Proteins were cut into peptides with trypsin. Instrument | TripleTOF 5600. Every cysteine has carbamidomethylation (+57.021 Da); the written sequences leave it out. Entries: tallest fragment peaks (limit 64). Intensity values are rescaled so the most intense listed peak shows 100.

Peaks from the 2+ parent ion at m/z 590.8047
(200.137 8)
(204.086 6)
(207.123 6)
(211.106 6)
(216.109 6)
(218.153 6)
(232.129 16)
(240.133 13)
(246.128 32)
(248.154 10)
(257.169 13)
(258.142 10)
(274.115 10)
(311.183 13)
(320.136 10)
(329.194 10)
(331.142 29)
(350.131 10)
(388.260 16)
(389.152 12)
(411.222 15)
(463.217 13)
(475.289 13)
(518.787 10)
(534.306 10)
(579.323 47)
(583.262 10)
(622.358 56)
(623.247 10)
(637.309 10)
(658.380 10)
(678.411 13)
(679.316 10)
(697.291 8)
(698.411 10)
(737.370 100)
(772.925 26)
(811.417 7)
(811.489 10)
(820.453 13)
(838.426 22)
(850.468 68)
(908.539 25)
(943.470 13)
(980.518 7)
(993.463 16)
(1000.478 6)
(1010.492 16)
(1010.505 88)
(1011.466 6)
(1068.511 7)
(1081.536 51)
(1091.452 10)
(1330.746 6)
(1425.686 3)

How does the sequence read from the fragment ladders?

The precursor's neutral mass is 1179.595 Da, given m/z 590.8047 and charge 2+.

For the y series, read from the C-terminus and start from water plus a proton (19.018):
y(n) 388.260: +369.242 = unidentified residues
y(n) 475.289: +87.029 = S
y(n) 622.358: +147.069 = F
y(n) 737.370: +115.012 = D
y(n) 850.468: +113.098 = L/I
y(n) 1010.492: +160.024 = C(+57.02)
y(n) 1081.536: +71.044 = A
MH+ minus the last y ion: 99.07 = V

Reading, N- to C-terminus: VACLDFS{369.242} (unresolved stretches are given as masses). Leu and Ile weigh the same, so both are written L.

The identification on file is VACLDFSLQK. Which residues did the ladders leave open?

LQK weighs 369.238, for the gap of 369.242.
Its calculated mass is 1179.596 Da, and the precursor gives 1179.595.

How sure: 0.99
Peak annotations: y2-NH3 (258.142) | b3 (331.142) | y3 (388.260) | internal CLD (389.152) | internal LDFS (463.217) | y4 (475.289) | y5 (622.358) | y6 (737.370) | y7 (850.468) | y8-NH3 (993.463) | y8 (1010.492) | y9 (1081.536)